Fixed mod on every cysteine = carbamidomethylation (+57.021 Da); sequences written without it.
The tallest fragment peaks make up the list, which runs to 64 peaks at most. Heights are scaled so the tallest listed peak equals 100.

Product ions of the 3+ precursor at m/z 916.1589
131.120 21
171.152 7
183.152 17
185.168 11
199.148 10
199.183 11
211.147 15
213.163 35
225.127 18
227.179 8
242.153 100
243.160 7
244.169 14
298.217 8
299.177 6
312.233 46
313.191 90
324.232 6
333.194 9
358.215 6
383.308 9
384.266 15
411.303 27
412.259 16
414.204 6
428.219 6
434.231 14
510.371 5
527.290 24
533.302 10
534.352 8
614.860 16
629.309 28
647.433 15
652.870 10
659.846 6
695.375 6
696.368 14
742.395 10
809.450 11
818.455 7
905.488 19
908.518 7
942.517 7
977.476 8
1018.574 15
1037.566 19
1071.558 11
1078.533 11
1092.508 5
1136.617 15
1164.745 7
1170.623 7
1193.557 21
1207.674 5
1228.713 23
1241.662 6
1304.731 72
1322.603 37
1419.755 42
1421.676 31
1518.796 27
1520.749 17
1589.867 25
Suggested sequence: IIAVHIPSDEQDAEPILSSIM(ox)INPK
Certainty: high, 90%
Calculated monoisotopic mass: 2745.4259 Da
Precursor mass error: +10.5 ppm
Cleavages seen: 11 of 24
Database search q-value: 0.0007
Organism: Carnobacterium divergens
Order not shown by the fragments: V4-H5, P7-D12, A13-E14, P15-I16, S19-I22, P24-K25
Marked peaks: 199.183: a2+ | 227.179: b2+ | 244.169: y2+ | 298.217: b3+ | 358.215: y3+ | 534.352: b5+ | 614.860: y11++ | 647.433: b6+ | 659.846: b12++ | 818.455: y7+ | 905.488: y8+ | 1018.574: y9+ | 1228.713: y11+

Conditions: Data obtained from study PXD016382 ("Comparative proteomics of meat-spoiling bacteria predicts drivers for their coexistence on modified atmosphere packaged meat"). The sample: material: bacterial cells; medium: meat simulation medium; time: exponential growth phase. Digest: trypsin. Fragment spectra were generated by HCD and measured on Q Exactive HF-X.